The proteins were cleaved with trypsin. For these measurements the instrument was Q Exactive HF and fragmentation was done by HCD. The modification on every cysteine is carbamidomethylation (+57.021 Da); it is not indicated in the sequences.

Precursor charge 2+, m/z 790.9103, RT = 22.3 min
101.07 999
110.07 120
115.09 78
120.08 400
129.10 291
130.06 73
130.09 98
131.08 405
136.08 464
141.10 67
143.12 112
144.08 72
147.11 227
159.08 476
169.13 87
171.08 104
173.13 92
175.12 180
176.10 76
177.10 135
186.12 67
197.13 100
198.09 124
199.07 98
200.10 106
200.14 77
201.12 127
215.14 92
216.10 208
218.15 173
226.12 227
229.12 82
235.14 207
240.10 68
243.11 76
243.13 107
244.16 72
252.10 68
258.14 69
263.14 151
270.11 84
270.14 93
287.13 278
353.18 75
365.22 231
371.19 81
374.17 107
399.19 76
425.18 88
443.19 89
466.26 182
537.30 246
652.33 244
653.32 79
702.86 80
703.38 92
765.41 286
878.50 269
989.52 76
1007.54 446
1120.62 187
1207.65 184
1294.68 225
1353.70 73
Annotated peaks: [(101.07, "imm. Q"), (120.08, "imm. F"), (129.10, "y1-H2O"), (130.09, "y1-NH3"), (131.08, "a2"), (147.11, "y1"), (159.08, "b2"), (198.09, "int QS-H2O"), (200.10, "int AQ"), (200.14, "y2-H2O"), (201.12, "y2-NH3"), (215.14, "int IE-CO"), (216.10, "int QS"), (218.15, "y2"), (229.12, "int LD"), (243.13, "int IE"), (270.11, "b3-NH3"), (287.13, "b3"), (365.22, "y3"), (374.17, "b4"), (443.19, "b5-H2O"), (466.26, "y4"), (537.30, "y5"), (652.33, "y6"), (702.86, "y13-H2O 2+"), (765.41, "y7"), (878.50, "y8"), (989.52, "y9-H2O"), (1007.54, "y9"), (1120.62, "y10"), (1207.65, "y11"), (1294.68, "y12")]
Possible sequences: {"SAQSSIELLDATFAK": "confident, 99%"}
Modified residues: none
Molecular formula: C69H113N17O25
Theoretical neutral mass: 1579.8094 Da
Matched intensity: 67%
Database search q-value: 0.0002
Order not shown by the fragments: S1-A2